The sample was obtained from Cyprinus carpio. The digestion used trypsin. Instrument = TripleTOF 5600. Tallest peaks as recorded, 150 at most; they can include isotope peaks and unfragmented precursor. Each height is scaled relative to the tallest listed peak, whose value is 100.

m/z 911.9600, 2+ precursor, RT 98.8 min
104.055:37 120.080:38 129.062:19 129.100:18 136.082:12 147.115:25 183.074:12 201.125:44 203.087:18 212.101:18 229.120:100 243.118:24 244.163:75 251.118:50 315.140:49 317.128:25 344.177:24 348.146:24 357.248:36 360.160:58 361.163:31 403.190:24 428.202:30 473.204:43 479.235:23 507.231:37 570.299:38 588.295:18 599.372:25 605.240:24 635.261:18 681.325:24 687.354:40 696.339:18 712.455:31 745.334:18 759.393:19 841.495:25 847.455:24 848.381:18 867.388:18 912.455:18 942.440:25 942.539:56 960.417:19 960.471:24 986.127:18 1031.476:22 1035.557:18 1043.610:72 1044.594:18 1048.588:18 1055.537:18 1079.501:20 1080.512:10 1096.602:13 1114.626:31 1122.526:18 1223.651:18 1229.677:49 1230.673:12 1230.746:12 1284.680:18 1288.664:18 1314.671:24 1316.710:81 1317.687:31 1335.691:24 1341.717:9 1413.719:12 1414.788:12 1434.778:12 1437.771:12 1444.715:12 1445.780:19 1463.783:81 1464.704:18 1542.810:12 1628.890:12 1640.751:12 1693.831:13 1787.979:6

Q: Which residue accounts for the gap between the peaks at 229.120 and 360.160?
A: Gap: 131.040 | Match: methionine (M) | Residue mass: 131.040

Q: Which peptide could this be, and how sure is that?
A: DLMFSDATTELIELPK (prob. 99%)

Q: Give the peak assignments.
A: imm(M) at 104.055 | imm(F) at 120.080 | y1 at 147.115 | a2 at 201.125 | b2 at 229.120 | y2 at 244.163 | y3 at 357.248 | b3 at 360.160 | b3 iso1 at 361.163 | a4 at 479.235 | b4 at 507.231 | y5 at 599.372 | y6 at 712.455 | y7 at 841.495 | y8 at 942.539 | y9 at 1043.610 | y10 at 1114.626 | y11 at 1229.677 | y11 iso1 at 1230.673 | y12 at 1316.710 | y13-18 at 1445.780 | y13 at 1463.783

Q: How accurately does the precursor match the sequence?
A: We calculate m/z 911.9608, so the error is -0.9 ppm.

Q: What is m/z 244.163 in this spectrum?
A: Peak m/z 244.163 -> y2: the last 2 residues (PK), charge 1+.

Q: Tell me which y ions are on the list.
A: y1, y2, y3, y5, y6, y7, y8, y9, y10, y11, y12 and y13.